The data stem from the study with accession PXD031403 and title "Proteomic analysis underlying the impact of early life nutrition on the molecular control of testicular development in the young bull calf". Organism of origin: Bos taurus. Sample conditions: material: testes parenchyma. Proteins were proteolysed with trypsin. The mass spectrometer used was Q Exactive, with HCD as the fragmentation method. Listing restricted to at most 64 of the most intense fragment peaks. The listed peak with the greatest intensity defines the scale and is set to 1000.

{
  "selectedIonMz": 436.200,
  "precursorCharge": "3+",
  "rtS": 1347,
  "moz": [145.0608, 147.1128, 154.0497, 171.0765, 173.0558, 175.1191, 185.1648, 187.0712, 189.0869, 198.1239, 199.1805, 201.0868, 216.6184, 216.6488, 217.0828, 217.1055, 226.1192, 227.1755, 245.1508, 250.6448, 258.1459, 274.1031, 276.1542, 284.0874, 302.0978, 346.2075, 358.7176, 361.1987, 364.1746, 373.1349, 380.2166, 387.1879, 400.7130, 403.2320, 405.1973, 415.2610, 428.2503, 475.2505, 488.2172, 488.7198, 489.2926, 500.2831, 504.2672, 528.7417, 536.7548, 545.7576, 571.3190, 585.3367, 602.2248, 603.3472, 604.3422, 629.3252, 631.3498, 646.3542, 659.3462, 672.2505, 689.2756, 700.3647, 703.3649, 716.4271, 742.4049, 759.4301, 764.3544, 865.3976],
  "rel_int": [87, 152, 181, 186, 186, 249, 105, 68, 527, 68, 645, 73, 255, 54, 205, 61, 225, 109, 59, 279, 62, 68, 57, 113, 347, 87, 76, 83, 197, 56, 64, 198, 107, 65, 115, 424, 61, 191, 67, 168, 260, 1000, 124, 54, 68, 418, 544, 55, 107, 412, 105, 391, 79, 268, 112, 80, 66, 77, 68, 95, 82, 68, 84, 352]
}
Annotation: 147.1128 (y1); 489.2926 (y3); 245.1508 (y3++); 764.3544 (y5); 865.3976 (y6); 545.7576 (y8++); 364.1746 (y8+++); 217.0828 (b2); 488.7198 (y7-NH3++); 536.7548 (y8-H2O++); 189.0869 (a2); 602.2248 (int. PQTC[Carbamidomethyl]D)
Candidates, best first: {"SEPQTC[Carbamidomethyl]DWRK": 0.98}
Chemical formula: C54H83N17O19S; Calculated mass: 1305.5772 Da; Share of listed intensity explained: 23%; Precursor neutral mass: 1305.578 Da; Order not shown by the fragments: S1-E2, P3-Q4, C6-D7, W8-R9